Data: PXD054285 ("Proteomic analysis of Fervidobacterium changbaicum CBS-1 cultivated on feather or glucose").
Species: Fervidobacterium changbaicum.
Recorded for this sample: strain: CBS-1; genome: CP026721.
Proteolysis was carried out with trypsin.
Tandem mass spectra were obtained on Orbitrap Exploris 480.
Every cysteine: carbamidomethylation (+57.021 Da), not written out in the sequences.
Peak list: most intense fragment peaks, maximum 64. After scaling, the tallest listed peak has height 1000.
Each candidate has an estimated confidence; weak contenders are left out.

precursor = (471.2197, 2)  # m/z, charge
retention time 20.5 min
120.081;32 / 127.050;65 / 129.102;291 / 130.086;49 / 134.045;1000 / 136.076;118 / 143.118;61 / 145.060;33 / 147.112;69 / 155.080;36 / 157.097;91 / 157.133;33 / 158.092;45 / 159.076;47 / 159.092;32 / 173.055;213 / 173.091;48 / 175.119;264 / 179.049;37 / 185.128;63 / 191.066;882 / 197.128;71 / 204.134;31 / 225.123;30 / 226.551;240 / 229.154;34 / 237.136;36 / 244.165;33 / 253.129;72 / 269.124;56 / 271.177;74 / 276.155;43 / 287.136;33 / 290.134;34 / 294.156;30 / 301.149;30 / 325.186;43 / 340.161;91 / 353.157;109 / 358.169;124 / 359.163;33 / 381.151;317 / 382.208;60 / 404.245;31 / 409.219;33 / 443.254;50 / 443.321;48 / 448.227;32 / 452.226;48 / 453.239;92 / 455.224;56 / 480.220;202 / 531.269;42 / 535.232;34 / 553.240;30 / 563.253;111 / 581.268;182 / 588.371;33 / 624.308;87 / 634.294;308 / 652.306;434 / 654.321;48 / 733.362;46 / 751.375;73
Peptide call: DAGHVTAVGD
Chance of being right: 99%
Mass error: -0.2 ppm | Explained intensity: 65% | Backbone bonds with an ion: 6 of 9 | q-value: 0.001 | Species: Fervidobacterium changbaicum | Observed mass: 940.425 Da | Residues the ladder does not order: D1-H4
Marked peaks:
mz,ion
129.102,int VG-CO
134.045,y1+
155.080,int TA-H2O
157.097,int VG
159.076,a2+
173.055,y2-H2O+
173.091,int TA
191.066,y2+
237.136,int HV
290.134,y3+
294.156,int GHV
353.157,a4+
381.151,b4+
409.219,int HVTA
452.226,a5+
480.220,b5+
563.253,b6-H2O+
581.268,b6+
624.308,a7+
634.294,b7-H2O+
652.306,b7+
733.362,b8-H2O+
751.375,b8+